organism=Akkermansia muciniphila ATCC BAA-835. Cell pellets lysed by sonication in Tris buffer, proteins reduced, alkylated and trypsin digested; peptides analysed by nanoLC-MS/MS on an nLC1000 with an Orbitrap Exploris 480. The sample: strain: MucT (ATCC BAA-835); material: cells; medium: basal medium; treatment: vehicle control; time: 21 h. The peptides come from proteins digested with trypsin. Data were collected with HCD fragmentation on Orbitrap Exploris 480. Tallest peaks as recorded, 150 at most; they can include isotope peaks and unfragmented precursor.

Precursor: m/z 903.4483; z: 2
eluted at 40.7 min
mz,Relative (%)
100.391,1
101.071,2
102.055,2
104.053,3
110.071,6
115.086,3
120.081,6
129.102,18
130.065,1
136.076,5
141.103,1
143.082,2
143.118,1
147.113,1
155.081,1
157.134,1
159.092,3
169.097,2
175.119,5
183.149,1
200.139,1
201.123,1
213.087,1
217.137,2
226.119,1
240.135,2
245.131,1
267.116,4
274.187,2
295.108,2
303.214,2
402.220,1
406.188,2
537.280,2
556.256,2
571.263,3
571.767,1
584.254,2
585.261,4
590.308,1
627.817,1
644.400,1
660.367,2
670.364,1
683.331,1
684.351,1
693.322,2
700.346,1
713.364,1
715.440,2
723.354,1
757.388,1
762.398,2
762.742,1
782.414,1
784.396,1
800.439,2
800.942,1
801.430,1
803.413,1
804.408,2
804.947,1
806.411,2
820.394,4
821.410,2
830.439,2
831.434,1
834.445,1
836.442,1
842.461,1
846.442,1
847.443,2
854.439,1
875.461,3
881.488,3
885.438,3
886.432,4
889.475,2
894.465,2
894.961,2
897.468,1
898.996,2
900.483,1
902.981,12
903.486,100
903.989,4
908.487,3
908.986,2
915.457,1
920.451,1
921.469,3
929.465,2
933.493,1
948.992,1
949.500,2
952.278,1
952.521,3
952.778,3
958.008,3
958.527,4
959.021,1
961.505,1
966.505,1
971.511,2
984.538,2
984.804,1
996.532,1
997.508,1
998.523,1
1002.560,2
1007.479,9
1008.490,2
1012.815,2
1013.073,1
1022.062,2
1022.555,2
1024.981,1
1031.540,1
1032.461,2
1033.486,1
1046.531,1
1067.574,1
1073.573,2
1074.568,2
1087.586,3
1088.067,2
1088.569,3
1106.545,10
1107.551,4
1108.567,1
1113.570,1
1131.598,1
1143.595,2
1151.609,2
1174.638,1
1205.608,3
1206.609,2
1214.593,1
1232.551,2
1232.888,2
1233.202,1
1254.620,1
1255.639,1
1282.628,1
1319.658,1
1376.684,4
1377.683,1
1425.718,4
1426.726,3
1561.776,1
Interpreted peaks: 104.053 imm(M) | 175.119 y1 | 217.137 a2 | 245.131 b2 | 406.188 y3 | 584.254 b7-NH3 | 590.308 y5 | 683.331 b8-NH3 | 693.322 y6 | 700.346 b8 | 806.411 y7 | 886.432 b10 | 920.451 y8 | 1007.479 y9 | 1008.490 y9 M+1 | 1106.545 y10 | 1107.551 y10 M+1 | 1113.570 b12 | 1205.608 y11 | 1206.609 y11 M+1 | 1319.658 y12 | 1376.684 y13 | 1377.683 y13 M+1 | 1561.776 y16
Hits:
  MLGGAGNVVSNLCALGC(pam)R, 75%